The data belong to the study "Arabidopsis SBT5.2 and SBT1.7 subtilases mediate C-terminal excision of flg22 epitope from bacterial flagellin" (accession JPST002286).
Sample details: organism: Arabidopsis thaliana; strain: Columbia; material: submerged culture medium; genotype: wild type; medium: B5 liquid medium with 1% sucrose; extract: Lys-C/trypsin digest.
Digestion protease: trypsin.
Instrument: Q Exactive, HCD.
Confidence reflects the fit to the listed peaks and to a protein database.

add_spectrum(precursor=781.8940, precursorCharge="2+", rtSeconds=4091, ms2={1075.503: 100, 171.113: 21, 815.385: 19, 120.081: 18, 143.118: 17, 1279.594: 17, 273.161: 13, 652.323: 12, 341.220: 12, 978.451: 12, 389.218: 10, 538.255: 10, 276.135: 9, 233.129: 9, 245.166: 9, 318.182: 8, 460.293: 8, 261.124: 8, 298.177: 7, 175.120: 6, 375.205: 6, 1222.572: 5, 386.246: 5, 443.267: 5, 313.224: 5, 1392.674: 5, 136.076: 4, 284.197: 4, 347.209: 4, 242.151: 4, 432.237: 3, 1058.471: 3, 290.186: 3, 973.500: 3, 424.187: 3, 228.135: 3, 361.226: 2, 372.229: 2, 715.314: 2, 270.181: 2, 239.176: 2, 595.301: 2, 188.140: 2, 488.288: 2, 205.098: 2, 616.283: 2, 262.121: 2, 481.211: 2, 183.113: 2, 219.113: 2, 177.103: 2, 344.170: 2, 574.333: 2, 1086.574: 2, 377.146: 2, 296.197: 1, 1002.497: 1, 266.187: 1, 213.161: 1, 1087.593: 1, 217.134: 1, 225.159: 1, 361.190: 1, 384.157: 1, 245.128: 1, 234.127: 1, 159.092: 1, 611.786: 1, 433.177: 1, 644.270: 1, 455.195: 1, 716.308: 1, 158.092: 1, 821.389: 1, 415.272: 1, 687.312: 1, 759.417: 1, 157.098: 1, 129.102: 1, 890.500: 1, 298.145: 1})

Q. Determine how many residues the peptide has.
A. Its length is 13 residues.

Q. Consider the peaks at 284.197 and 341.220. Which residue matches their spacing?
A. With a residue mass of 57.021, glycine (G) matches the gap of 57.023.

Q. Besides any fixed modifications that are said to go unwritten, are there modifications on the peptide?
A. Modifications to report: none.

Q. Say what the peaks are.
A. immonium F (120.08), immonium Y (136.08), a2 (143.12), y1-NH3 (158.09), immonium W (159.09), b2 (171.11), y1 (175.12), GF-CO internal (177.10), GF internal (205.10), VL internal (213.16), FP-CO internal (217.13), PY-CO internal (233.13), FP internal (245.13), PY internal (261.12), b3-H2O (266.19), VLG internal (270.18), b3 (284.20), a4 (313.22), LGF internal (318.18), b4 (341.22), y2-NH3 (344.17), YYG internal (384.16), PYY internal (424.19), y3 (432.24), YGYA internal (455.20), a5 (460.29), y7-NH3(2+) (481.21), b5 (488.29), y8(2+) (538.26), y4 (595.30), y9(2+) (611.79), PYYGY internal (644.27), y5 (652.32), PYYGYA internal (715.31), y6 (815.39), y7 (978.45), y8-NH3 (1058.47), y8 (1075.50), y9 (1222.57), y10 (1279.59), y11 (1392.67)

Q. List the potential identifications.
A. AVLGFPYYGYAWR
Assignment confidence: 99%

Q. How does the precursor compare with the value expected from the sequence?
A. Using the theoretical m/z of 781.8932, one obtains an error of +1.1 ppm.

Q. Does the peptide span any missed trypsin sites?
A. Count: 0.